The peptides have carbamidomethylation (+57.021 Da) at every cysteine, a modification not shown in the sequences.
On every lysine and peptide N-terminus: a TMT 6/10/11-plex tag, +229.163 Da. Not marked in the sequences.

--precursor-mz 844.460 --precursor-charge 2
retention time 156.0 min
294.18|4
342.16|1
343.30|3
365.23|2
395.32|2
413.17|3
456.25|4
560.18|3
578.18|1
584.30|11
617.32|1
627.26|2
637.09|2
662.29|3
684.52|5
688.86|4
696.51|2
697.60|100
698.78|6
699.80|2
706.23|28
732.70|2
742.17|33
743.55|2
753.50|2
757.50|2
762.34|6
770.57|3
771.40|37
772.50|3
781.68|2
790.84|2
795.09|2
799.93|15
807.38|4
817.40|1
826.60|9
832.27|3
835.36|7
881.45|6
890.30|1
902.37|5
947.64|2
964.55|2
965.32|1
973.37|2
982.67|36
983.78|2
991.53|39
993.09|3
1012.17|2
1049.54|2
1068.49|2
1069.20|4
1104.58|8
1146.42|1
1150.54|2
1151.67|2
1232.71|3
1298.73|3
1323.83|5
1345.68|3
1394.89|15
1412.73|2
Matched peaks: y3 294.18 | b1 343.30 | y4 365.23 | b2 456.25 | b3 584.30 | b4 697.60 | b4 M+1 698.78 | y7 706.23 | y8 807.38 | b6 881.45 | b7 982.67 | b7 M+1 983.78 | y10 991.53 | y11 1104.58 | y12 1232.71 | b10 1323.83 | y13 1345.68 | b11 1394.89
Call: LLQLPSTPDEAFGA
Confidence: 99%
Also possible: none
Mods: only the fixed ones
Monoisotopic mass: 1686.9031 Da
Matched intensity: 59%
Precursor neutral mass: 1686.905 Da
Specificity: one end was not made by the enzyme

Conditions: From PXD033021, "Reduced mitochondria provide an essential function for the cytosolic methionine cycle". Sample: Paratrimastix pyriformis. Recorded for this sample: material: cells; tmt channels: differential centrifugation subcellular fractions (LOPIT). Digestion of the proteins employed trypsin. Acquisition details: instrument Orbitrap Fusion, fragmentation CID. Expect fragment mass errors of up to 0.5 m/z.